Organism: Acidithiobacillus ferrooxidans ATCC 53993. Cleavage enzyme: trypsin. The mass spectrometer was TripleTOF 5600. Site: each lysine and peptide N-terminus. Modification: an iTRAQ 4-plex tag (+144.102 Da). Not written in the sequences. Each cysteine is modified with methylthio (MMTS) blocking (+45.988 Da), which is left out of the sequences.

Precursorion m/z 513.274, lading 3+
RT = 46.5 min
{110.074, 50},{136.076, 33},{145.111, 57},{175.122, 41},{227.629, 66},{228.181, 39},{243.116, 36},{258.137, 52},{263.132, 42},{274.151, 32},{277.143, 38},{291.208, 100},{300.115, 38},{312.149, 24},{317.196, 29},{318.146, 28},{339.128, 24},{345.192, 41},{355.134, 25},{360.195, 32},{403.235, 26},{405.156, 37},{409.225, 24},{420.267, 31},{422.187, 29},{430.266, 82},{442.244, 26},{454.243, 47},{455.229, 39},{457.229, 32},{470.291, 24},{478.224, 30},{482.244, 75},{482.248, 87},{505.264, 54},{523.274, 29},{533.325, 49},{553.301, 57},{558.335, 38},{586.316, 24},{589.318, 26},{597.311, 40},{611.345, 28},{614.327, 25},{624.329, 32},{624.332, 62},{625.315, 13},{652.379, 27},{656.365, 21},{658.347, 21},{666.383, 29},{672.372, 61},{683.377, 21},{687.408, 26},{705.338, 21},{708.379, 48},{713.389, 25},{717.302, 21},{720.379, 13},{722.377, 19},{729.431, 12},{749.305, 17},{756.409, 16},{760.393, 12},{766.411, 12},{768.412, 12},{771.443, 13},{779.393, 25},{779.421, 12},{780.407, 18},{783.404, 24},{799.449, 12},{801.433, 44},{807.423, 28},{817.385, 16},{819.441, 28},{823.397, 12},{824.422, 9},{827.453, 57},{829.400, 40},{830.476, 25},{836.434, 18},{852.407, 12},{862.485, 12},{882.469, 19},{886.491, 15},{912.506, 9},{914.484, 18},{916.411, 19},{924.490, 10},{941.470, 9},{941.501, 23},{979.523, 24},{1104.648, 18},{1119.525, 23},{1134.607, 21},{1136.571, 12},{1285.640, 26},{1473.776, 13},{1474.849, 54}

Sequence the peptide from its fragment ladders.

Neutral mass 1536.800 Da (precursor m/z 513.274, 3+).

y ions, from the C-terminus, starting at water plus a proton (19.018):
y? 317.196: +298.178 = residues not identified by this step
y? 558.335: +241.139 = perhaps L/I + Q (order unknown)
y? 672.372: +114.037 = N
y? 801.433: +129.061 = E
From the last y ion to the intact peptide (MH+): 736.37 = residues not identified by this step

b series, read from the N-terminus, starting from a proton (1.007):
b1 274.151: +273.144 = E with the terminal +144.10
b2 345.192: +71.041 = A
b3 482.248: +137.056 = H
b5 624.329: +142.081 = a gap consistent with A + A

b 624.329 plus y 801.433 differs from the neutral mass plus two protons by 113.05 = L/I

That gives EAH[142.081 Da]LEN[241.139 Da][298.178 Da]; these steps do not settle the rest. L stands for leucine or isoleucine, which have the same mass.

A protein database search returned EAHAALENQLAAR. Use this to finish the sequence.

142.081: AA, 142.074 by calculation
241.139: QL, 241.143 by calculation
298.178: AAR, 298.175 by calculation
Whole peptide: calculated 1536.813 Da, measured 1536.800.

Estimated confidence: firm, 99%
Peaks accounted for: 110.074 is imm. H, 145.111 is whole tag, 274.151 is b1, 277.143 is b4²⁺, 317.196 is y3, 345.192 is b2, 360.195 is b6-H2O²⁺, 482.244 is b8-NH3²⁺, 482.248 is b3, 558.335 is y5, 624.329 is b5, 672.372 is y6, 783.404 is y7-H2O, 801.433 is y7